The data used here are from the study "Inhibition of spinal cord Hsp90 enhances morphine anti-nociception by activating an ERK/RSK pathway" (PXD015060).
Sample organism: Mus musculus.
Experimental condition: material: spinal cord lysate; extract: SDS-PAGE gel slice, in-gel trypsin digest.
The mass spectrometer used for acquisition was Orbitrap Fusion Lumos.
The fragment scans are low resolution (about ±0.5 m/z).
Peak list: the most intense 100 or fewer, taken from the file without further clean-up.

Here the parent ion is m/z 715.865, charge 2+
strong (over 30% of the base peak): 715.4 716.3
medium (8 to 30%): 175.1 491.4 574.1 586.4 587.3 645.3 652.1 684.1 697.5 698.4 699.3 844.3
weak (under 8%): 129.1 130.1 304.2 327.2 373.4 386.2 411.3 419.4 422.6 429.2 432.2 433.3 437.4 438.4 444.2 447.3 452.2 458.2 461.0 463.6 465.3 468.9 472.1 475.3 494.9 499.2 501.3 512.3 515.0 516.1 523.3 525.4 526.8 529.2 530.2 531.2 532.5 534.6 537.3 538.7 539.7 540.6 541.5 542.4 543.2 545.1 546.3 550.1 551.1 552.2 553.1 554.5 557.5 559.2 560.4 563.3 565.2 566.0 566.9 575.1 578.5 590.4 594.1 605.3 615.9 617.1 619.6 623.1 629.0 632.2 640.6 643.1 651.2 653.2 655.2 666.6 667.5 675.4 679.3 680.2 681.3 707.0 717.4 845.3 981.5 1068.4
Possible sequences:
1) KSM[+15.9949]SHQAAIASQR - near certain
Modifications: oxidation on M3 | Formula: C57H99N21O20S | Share of listed intensity explained: 16% | Bonds covered: 7 of 12 | Protein match: Vacuolar protein sorting-associated protein 26B (Vps26b, Q8C0E2) | Taxon: Mus musculus
Peak labels:
ion	m/z
y1	175.1
b6-NH3 or y7-H2O	698.4
y8	844.3
y12++	652.1
y6	645.3
y5	574.1
y9++	491.4
y9	981.5
y8 13C	845.3
y10	1068.4
a5	559.2
y5 13C	575.1
y4-NH3	444.2
parent-H2O++	707.0
b4-H2O	432.2